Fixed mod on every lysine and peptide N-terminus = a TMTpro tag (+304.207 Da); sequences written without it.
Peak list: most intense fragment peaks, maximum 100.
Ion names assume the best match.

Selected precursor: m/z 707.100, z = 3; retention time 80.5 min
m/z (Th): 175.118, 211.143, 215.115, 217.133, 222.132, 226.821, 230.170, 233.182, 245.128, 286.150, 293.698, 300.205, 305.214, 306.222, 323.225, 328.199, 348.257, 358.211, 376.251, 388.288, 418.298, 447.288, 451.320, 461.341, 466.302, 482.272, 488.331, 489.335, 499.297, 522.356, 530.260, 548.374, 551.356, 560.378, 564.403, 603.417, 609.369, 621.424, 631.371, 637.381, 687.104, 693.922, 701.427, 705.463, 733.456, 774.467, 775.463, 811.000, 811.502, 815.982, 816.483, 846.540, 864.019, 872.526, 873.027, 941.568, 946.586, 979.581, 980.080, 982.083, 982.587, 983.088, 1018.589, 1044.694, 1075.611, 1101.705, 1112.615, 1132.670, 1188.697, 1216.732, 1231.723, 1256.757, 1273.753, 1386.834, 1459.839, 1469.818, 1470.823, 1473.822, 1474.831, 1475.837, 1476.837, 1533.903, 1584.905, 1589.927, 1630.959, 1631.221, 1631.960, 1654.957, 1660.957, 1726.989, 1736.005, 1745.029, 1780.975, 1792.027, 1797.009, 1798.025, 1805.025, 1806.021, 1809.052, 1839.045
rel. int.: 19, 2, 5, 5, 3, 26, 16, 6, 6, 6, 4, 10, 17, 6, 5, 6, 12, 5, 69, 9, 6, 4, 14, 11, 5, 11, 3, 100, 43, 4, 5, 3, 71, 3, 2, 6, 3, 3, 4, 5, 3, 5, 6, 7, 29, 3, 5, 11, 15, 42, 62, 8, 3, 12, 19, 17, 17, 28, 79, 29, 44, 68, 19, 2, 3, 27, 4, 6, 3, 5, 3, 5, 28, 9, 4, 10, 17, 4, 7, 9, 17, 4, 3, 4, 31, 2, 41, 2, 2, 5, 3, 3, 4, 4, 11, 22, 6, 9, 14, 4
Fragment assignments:
175.12: y1
211.14: internal LP
217.13: internal PF-CO
245.13: internal PF
286.15: y2-NH3
305.21: tag ion
348.26: a1
358.21: internal LPF
376.25: b1
461.34: a2
466.30: y5++
482.27: y4-NH3
489.34: b2
499.30: y4
530.26: internal PFIGD
551.36: y7++
603.42: internal GLK
637.38: y9++
693.92: y10++
701.43: p-NH3+++
705.46: a4
733.46: b4
811.00: b10++
811.50: b10++ isotope
815.98: y12++
816.48: y12++ isotope
846.54: b5
864.02: y13-NH3++
872.53: y13++
873.03: y13++ isotope
1018.59: b7
1075.61: b8
1101.71: y7
1188.70: b9
1216.73: y8
1273.75: y9
1386.83: y10
1533.90: y11
1630.96: y12
1631.96: y12 isotope
Peptide: ALPFIGDGLKPVQR - very high
PTMs: only the fixed ones
Elemental formula: C86[13C]14H165N21[15N]4O24
Calculated monoisotopic mass: 2118.2810 Da
Bond coverage: 11 of 13
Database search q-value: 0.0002
Stretches of unproven order: P11-Q13

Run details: For digestion, trypsin was used. For these measurements the instrument was Orbitrap Fusion Lumos.